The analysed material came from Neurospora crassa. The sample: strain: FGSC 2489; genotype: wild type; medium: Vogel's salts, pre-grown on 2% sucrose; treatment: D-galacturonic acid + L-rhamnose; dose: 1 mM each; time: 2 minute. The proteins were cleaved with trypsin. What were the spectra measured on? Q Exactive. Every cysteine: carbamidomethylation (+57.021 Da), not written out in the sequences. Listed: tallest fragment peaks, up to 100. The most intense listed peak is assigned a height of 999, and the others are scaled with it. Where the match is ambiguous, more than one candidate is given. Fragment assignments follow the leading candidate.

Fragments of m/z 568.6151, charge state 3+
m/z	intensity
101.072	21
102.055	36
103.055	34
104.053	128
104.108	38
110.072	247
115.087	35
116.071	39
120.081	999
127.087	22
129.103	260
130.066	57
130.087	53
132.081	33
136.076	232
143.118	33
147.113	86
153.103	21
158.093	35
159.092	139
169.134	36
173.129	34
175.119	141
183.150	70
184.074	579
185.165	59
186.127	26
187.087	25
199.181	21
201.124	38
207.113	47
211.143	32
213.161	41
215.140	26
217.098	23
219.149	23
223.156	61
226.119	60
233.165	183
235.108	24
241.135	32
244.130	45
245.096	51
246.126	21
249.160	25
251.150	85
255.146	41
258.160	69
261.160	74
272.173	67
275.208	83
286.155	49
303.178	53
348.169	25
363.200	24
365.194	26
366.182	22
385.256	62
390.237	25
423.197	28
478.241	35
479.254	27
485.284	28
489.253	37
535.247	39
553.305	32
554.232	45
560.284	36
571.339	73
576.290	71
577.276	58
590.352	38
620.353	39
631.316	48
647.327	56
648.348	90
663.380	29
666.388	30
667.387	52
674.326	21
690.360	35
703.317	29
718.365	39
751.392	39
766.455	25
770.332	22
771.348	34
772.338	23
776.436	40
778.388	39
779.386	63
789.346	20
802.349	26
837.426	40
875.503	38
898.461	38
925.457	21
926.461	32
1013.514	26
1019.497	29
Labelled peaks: 175.119 -> y(1) +R, 303.178 -> y(2) +Q, 560.284 -> y(4) +NE(me), 631.316 -> y(5) +A, 778.388 -> y(6) +F, 925.457 -> y(7) +F, 485.284 -> b(5), 648.348 -> b(6) +Y, 779.386 -> b(7) +M, 926.461 -> b(8) +F, 158.093 -> y(1)-17, 286.155 -> y(2)-17, 620.353 -> a(6), 751.392 -> a(7), 898.461 -> a(8), 366.182 -> int. FFA, 101.072 -> Imm-Q, 104.053 -> Imm-M, 120.081 -> Imm-F, 136.076 -> Imm-Y
Possible identities:
1. RGLSAYMFFANE(me)QR | 75%
Measured neutral mass: 1702.823 Da